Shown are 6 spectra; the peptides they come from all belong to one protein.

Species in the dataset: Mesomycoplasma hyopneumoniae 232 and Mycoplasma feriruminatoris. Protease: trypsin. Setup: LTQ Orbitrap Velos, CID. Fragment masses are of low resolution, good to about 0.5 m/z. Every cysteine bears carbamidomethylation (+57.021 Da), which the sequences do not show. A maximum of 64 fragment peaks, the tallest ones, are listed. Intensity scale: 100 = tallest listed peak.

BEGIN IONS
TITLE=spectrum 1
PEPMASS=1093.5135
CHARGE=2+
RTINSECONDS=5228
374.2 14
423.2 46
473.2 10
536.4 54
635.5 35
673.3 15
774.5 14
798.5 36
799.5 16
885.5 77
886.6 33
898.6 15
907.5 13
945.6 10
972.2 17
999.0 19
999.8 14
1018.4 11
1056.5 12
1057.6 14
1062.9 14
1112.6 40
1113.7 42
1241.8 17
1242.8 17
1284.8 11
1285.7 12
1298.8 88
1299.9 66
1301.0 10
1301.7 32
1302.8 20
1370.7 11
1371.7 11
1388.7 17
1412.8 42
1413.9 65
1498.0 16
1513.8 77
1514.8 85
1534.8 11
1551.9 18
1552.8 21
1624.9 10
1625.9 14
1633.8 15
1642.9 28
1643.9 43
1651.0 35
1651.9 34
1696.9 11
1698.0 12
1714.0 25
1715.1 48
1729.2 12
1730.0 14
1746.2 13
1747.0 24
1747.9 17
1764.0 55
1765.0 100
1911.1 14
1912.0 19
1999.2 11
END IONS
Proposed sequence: DEEVAETNGENLSYVIFEK, secure
Labelled peaks: b(3)+ = 374.2, y(3)+ = 423.2, b(4)+ = 473.2, y(4)+ = 536.4, y(5)+ = 635.5, b(6)+ = 673.3, b(7)+ = 774.5, y(6)+ = 798.5, y(6)+ isotope = 799.5, y(7)+ = 885.5, y(7)+ isotope = 886.6, b(9)+ = 945.6, b(10)-H2O+ = 1056.5, b(10)-NH3+ = 1057.6, y(9)+ = 1112.6, y(10)+ = 1241.8, y(10)+ isotope = 1242.8, y(11)+ = 1298.8, y(11)+ isotope = 1299.9, b(12)+ = 1301.7, b(12)+ isotope = 1302.8, b(13)-H2O+ = 1370.7, b(13)-NH3+ = 1371.7, b(13)+ = 1388.7, y(12)+ = 1412.8, y(13)+ = 1513.8, y(13)+ isotope = 1514.8, b(14)-NH3+ = 1534.8, b(14)+ = 1551.9, b(14)+ isotope = 1552.8, y(14)-H2O+ = 1624.9, y(14)-NH3+ = 1625.9, b(15)-NH3+ = 1633.8, y(14)+ = 1642.9, b(15)+ = 1651.0, b(15)+ isotope = 1651.9, y(15)-NH3+ = 1696.9, y(15)-NH3+ isotope = 1698.0, y(15)+ = 1714.0, b(16)-NH3+ = 1747.0, b(16)-NH3+ isotope = 1747.9, b(16)+ = 1764.0, b(17)+ = 1911.1, b(17)+ isotope = 1912.0

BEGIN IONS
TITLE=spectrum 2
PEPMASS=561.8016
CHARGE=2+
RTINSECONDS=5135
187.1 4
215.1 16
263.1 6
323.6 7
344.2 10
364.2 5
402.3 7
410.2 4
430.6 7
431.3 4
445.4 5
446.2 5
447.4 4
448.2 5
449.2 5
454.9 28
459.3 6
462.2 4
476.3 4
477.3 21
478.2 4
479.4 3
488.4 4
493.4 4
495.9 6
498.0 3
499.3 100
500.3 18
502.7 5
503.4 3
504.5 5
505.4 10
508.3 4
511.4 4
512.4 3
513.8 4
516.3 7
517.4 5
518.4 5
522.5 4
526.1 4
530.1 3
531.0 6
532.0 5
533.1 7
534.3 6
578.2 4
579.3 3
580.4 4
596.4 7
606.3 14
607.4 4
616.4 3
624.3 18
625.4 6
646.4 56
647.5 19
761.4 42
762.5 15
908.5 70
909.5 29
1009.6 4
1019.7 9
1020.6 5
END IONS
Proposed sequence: LTFDFPLNR, secure
Labelled peaks: a(2)+ = 187.1, b(2)+ = 215.1, b(3)-H2O+ = 344.2, y(3)+ = 402.3, a(4)+ = 449.2, y(7)++ = 454.9, b(4)-H2O+ = 459.3, b(4)+ = 477.3, b(4)+ isotope = 478.2, y(4)+ = 499.3, y(4)+ isotope = 500.3, y(8)++ = 505.4, b(5)-H2O+ = 606.3, b(5)-H2O+ isotope = 607.4, b(5)+ = 624.3, b(5)+ isotope = 625.4, y(5)+ = 646.4, y(5)+ isotope = 647.5, y(6)+ = 761.4, y(6)+ isotope = 762.5, y(7)+ = 908.5, y(7)+ isotope = 909.5, y(8)+ = 1009.6

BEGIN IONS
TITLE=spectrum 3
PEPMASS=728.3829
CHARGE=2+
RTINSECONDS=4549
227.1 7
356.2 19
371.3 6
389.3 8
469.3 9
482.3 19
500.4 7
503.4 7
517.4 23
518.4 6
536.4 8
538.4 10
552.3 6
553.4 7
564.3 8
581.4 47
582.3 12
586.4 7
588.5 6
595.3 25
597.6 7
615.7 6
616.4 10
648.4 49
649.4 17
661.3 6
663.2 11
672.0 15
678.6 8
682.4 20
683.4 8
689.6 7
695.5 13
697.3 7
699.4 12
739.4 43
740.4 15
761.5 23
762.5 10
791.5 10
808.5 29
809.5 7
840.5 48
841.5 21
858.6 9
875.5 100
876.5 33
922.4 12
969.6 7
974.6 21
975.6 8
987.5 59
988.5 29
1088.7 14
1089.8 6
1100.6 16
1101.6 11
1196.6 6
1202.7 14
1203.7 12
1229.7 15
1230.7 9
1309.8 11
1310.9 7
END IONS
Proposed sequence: ILEIFTGSGGGNYK, probable
Labelled peaks: b(2)+ = 227.1, b(3)+ = 356.2, b(4)+ = 469.3, y(5)+ = 538.4, a(5)+ = 588.5, y(6)+ = 595.3, b(5)+ = 616.4, y(13)++ = 672.0, y(7)+ = 682.4, y(7)+ isotope = 683.4, a(6)+ = 689.6, b(6)-H2O+ = 699.4, y(8)+ = 739.4, y(8)+ isotope = 740.4, y(9)+ = 840.5, y(9)+ isotope = 841.5, y(10)-H2O+ = 969.6, b(10)+ = 975.6, y(10)+ = 987.5, y(10)+ isotope = 988.5, y(11)+ = 1100.6, y(11)+ isotope = 1101.6, y(12)+ = 1229.7, y(12)+ isotope = 1230.7, b(13)+ = 1309.8, b(13)+ isotope = 1310.9

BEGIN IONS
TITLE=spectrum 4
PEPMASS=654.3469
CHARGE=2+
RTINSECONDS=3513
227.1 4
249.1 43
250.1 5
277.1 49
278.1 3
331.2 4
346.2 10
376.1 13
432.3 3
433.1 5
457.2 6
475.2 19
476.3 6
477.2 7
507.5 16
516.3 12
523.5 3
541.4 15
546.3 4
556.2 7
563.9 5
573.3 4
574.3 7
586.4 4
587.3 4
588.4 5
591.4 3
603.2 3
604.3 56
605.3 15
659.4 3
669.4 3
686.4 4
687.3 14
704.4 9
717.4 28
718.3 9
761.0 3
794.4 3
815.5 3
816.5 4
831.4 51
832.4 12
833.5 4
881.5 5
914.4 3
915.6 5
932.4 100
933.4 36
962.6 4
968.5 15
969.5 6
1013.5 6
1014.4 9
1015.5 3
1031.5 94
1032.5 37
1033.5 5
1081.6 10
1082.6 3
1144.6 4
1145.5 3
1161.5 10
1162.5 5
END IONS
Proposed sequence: YLVTNLEEAQK, secure
Labelled peaks: a(2)+ = 249.1, b(2)+ = 277.1, y(3)+ = 346.2, b(3)+ = 376.1, y(4)-H2O+ = 457.2, y(4)+ = 475.2, y(4)+ isotope = 476.3, b(4)+ = 477.2, y(9)++ = 516.3, b(5)-NH3+ = 574.3, b(5)+ = 591.4, y(5)+ = 604.3, y(5)+ isotope = 605.3, b(6)-H2O+ = 686.4, b(6)-NH3+ = 687.3, b(6)+ = 704.4, y(6)+ = 717.4, y(6)+ isotope = 718.3, b(7)-H2O+ = 815.5, b(7)-NH3+ = 816.5, y(7)+ = 831.4, y(7)+ isotope = 832.4, b(7)+ = 833.5, y(8)-H2O+ = 914.4, y(8)+ = 932.4, y(8)+ isotope = 933.4, b(8)+ = 962.6, y(9)-H2O+ = 1013.5, y(9)-NH3+ = 1014.4, y(9)+ = 1031.5, y(9)+ isotope = 1032.5, b(9)+ = 1033.5, b(10)+ = 1161.5, b(10)+ isotope = 1162.5

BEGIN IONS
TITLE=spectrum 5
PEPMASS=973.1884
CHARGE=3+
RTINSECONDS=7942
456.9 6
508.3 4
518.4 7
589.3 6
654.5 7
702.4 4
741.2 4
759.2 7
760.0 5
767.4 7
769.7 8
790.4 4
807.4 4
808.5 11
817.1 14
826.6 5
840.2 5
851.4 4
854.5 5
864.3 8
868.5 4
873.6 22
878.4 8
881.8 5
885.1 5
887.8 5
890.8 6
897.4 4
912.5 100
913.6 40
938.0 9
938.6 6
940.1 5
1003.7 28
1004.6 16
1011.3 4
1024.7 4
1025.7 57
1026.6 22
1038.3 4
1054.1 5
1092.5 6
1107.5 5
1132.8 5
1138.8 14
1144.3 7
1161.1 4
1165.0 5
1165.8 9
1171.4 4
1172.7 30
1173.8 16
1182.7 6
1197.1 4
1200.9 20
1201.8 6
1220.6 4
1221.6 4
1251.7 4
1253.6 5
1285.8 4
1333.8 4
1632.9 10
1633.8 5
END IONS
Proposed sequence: IVSILQDGPTNYDTDLFLPIIAEIEK, secure
Labelled peaks: y(8)++ = 456.9, b(5)-H2O+ = 508.3, y(4)+ = 518.4, y(5)+ = 589.3, b(6)+ = 654.5, y(6)+ = 702.4, b(7)+ = 769.7, b(15)++ = 817.1, b(8)+ = 826.6, b(16)++ = 873.6, y(15)++ = 890.8, y(8)+ = 912.5, y(8)+ isotope = 913.6, b(17)-H2O++ = 938.0, b(18)++ = 1003.7, b(10)+ = 1024.7, y(9)+ = 1025.7, y(9)+ isotope = 1026.6, y(20)++ = 1132.8, b(11)+ = 1138.8, y(10)+ = 1172.7, y(10)+ isotope = 1173.8, b(22)++ = 1200.9, y(11)+ = 1285.8, b(15)+ = 1632.9, b(15)+ isotope = 1633.8

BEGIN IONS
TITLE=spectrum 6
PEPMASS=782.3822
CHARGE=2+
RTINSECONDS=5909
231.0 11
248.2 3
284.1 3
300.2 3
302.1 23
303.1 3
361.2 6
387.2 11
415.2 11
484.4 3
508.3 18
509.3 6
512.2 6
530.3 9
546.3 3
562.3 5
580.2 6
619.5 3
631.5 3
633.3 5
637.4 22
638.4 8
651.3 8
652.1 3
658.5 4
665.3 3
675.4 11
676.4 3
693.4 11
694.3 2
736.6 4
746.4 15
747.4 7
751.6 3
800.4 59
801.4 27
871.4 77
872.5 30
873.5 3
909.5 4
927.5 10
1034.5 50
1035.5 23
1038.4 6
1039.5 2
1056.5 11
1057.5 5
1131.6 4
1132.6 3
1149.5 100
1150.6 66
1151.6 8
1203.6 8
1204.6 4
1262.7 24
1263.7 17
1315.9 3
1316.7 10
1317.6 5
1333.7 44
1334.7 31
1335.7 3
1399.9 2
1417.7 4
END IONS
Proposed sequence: TEAIDYAYEFLTK, secure
Labelled peaks: b(2)+ = 231.0, y(2)+ = 248.2, b(3)-H2O+ = 284.1, b(3)+ = 302.1, y(3)+ = 361.2, a(4)+ = 387.2, b(4)+ = 415.2, y(4)+ = 508.3, y(4)+ isotope = 509.3, b(5)-H2O+ = 512.2, b(5)+ = 530.3, y(5)+ = 637.4, y(5)+ isotope = 638.4, a(6)+ = 665.3, b(6)-H2O+ = 675.4, b(6)-H2O+ isotope = 676.4, b(6)+ = 693.4, b(6)+ isotope = 694.3, b(7)-H2O+ = 746.4, b(7)-H2O+ isotope = 747.4, y(6)+ = 800.4, y(6)+ isotope = 801.4, y(7)+ = 871.4, y(7)+ isotope = 872.5, b(8)-H2O+ = 909.5, b(8)+ = 927.5, y(8)+ = 1034.5, y(8)+ isotope = 1035.5, b(9)-H2O+ = 1038.4, b(9)-H2O+ isotope = 1039.5, b(9)+ = 1056.5, b(9)+ isotope = 1057.5, y(9)-H2O+ = 1131.6, y(9)+ = 1149.5, y(9)+ isotope = 1150.6, b(10)+ = 1203.6, b(10)+ isotope = 1204.6, y(10)+ = 1262.7, y(10)+ isotope = 1263.7, b(11)+ or y(11)-NH3+ = 1316.7, y(11)+ = 1333.7, y(11)+ isotope = 1334.7, b(12)+ = 1417.7

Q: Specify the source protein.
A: Alanine--tRNA ligase (alaS, Q601M2, Mesomycoplasma hyopneumoniae).

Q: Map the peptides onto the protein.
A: TEAIDYAYEFLTK (102-114), IVSILQDGPTNYDTDLFLPIIAEIEK (232-257), DEEVAETNGENLSYVIFEK (475-493), LTFDFPLNR (590-598), YLVTNLEEAQK (624-634), ILEIFTGSGGGNYK (844-857).

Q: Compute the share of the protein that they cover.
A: 92 of 883 residues covered (10%).